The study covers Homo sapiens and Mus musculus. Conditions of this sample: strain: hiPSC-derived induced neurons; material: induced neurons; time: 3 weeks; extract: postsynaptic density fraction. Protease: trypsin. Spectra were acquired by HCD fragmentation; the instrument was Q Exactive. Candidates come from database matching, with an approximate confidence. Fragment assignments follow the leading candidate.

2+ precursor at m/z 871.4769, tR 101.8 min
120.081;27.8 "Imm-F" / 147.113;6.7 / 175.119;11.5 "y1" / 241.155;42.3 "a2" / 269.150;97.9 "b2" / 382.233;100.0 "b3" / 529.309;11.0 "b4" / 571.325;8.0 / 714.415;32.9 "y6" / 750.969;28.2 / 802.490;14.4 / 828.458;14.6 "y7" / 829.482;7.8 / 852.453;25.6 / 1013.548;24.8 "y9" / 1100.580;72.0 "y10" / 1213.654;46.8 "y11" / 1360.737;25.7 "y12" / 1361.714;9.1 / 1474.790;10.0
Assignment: (+26.02)-ELLFLSNANPSLLER
Estimated confidence: 85%
Modifications: an acetaldehyde adduct on the N-terminus
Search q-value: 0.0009
Taxon: Homo sapiens
Measured neutral mass: 1740.939 Da
Order not fixed by the main ion series: E1-L2, N7-A8, P10-E14